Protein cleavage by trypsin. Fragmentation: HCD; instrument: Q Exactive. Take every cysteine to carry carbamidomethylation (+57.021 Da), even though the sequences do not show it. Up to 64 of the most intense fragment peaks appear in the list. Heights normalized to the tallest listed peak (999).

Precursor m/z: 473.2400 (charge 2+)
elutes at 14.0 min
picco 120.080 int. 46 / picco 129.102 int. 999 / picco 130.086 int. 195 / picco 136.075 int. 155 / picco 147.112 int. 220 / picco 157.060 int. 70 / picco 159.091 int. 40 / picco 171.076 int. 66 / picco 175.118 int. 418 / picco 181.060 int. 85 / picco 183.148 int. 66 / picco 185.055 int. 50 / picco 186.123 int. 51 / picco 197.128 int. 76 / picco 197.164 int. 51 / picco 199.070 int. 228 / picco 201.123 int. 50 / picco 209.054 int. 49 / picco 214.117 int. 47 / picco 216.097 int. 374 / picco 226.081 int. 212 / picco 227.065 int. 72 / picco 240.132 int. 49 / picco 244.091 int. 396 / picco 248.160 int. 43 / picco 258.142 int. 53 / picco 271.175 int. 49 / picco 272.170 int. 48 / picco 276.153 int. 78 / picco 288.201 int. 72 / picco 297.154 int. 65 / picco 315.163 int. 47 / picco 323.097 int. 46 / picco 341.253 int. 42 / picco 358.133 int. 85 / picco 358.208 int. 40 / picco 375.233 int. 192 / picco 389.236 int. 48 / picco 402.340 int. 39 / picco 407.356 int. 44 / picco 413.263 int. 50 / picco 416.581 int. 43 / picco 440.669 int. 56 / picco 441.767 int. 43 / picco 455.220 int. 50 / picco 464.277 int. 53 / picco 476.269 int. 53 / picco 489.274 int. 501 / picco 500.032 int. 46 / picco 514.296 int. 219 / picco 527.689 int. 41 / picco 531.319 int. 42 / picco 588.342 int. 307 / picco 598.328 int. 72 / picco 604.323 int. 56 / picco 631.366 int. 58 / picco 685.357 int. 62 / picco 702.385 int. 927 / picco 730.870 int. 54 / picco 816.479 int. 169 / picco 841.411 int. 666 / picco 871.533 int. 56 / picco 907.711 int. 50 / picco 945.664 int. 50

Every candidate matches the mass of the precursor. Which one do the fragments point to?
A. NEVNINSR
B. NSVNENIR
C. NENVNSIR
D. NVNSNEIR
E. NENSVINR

Option C.

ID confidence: 99%
Fragment annotation:
y6	702.385
y4	489.274
y1	175.118
b2	244.091
a2	216.097
y5	588.342
b2-H2O	226.081
y3	375.233
b3	358.133
y2	288.201
b2-NH3	227.065
internal NSI-H2O	297.154
y6-NH3	685.357
internal NV-CO	186.123
internal SI	201.123
y2-NH3	271.175
internal NV	214.117
internal NSI	315.163
y3-NH3	358.208